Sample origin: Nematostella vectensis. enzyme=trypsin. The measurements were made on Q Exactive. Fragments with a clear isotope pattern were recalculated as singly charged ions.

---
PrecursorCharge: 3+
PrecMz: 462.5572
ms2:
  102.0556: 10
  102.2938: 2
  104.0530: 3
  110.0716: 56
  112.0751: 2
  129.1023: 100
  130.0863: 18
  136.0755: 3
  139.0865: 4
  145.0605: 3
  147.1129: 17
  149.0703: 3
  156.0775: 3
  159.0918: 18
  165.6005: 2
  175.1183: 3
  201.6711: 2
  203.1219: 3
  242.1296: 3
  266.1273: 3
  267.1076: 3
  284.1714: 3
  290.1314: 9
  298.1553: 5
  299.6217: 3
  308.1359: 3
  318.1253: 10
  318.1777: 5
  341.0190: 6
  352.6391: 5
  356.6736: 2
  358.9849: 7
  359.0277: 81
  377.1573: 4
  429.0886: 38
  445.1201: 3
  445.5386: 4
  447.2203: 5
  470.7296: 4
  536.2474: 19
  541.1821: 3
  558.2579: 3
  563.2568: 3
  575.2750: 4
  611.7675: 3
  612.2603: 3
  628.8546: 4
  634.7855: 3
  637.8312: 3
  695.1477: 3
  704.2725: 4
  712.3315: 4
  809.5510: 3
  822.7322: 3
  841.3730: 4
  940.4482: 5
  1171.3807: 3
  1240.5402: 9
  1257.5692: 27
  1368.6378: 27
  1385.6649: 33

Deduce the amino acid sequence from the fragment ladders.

The precursor at m/z 462.5572, charge 3+, has a neutral mass of 1384.650 Da.

y-ion series, C-terminus onward, starting at 19.018 (water plus a proton):
y1 147.1129: +128.0951 = K
y3 318.1777: +171.0648 = maybe G + N; order not shown
y4 447.2203: +129.0426 = E
y5 575.2750: +128.0547 = Q
y6 712.3315: +137.0565 = H
y7 841.3730: +129.0415 = E
y8 940.4482: +99.0752 = V
y10 1257.5692: +317.1210 = maybe M + W; order not shown
MH+ minus the last y ion: 128.09 = K

The steps fix K(317.1210 Da)VEHQE(171.0648 Da)K, where a mass stands for residues that they leave open.

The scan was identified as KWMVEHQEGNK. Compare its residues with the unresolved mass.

Gap 317.1210 -> WM (317.120)
Gap 171.0648 -> GN (171.064)
Its calculated mass is 1384.656 Da, and the precursor gives 1384.650.

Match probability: 99%
Peaks accounted for: 102.06 (immonium E), 104.05 (immonium M), 110.07 (immonium H), 129.10 (y1-H2O), 130.09 (y1-NH3), 147.11 (y1), 159.09 (immonium W), 298.16 (b2-NH3), 318.18 (y3), 356.67 (y6^2+), 447.22 (y4), 470.73 (y8^2+), 536.25 (y9^2+), 558.26 (y5-NH3), 563.26 (b9^2+), 575.28 (y5), 611.77 (b10-NH3^2+), 712.33 (y6), 841.37 (y7), 940.45 (y8), 1240.54 (y10-NH3), 1257.57 (y10), 1385.66 (prec)